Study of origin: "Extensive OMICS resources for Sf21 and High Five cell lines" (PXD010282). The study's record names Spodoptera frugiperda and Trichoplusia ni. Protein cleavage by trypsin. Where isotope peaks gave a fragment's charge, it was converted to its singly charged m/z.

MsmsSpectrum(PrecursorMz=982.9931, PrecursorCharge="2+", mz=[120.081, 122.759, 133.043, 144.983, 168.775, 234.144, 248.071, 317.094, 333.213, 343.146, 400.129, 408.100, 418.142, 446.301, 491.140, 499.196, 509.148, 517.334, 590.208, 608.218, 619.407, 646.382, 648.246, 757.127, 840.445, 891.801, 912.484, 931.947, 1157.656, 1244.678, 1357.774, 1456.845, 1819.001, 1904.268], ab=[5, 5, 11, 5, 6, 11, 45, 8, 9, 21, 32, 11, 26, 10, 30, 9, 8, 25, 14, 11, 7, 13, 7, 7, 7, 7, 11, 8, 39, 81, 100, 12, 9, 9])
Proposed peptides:
1. SC[+57.0215]C[+57.0215]TVISGGVNLAEALVSK: 99%
Modified residues: carbamidomethylation on C2 and carbamidomethylation on C3 | Monoisotopic mass: 1963.9707 Da | Error: +0.5 ppm | Matched intensity: 69% | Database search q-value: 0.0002 | Protein match: Staphylococcal nuclease domain-containing protein 1 (LOC113498757, A0A7E5W287) | Taxon: Trichoplusia ni | Measured neutral mass: 1963.972 Da
Assigned peaks: 234.144 y2+; 333.213 y3+; 446.301 y4+; 517.334 y5+; 646.382 y6+; 1157.656 y12+; 1244.678 y13+; 1357.774 y14+; 1456.845 y15+; 248.071 b2+; 408.100 b3+; 509.148 b4+; 608.218 b5+; 491.140 b4-H2O+; 590.208 b5-H2O+; 133.043 immonium C(cam)